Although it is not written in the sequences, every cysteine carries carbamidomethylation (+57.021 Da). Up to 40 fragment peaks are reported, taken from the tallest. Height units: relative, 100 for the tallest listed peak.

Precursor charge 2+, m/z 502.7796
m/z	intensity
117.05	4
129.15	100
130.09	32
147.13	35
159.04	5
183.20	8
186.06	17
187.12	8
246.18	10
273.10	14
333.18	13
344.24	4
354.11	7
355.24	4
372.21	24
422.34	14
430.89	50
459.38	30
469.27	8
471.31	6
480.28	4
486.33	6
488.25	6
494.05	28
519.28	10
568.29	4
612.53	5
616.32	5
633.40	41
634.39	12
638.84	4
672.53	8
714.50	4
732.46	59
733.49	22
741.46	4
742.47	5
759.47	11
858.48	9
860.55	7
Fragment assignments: {"y1": 147.13, "y2": 246.18, "y3": 333.18, "y4": 519.28, "y5": 633.40, "y6": 732.46, "y7": 860.55, "y7^2+": 430.89, "y8^2+": 459.38, "b3": 273.10, "b4": 372.21, "b5": 486.33, "b7": 759.47, "b8": 858.48, "y1-H2O": 129.15, "y5-NH3": 616.32, "y6-H2O": 714.50, "b5-NH3": 469.27, "b7-H2O": 741.46, "b7-NH3": 742.47, "a2": 117.05, "a4": 344.24, "precursor-H2O^2+": 494.05, "imm(W)": 159.04, "y5 isotope": 634.39, "y6 isotope": 733.49}
Best candidate: SGKVNWSVK - 99%
PTMs: none
Chemical formula: C45H73N13O13
Monoisotopic mass: 1003.5451 Da
Share of listed intensity explained: 80%
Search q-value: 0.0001
Observed mass: 1003.545 Da
Residues the ladder does not order: none

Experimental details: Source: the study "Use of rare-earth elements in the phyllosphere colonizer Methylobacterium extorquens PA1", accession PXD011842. The origin of the sample is Methylorubrum extorquens PA1. Experimental condition: strain: PA1; material: bacterial cells; setting: in planta (Arabidopsis thaliana phyllosphere). Protease: trypsin. Mass spectrometer: Orbitrap Fusion. Fragmentation method: HCD. Fragment tolerance: 0.5 m/z.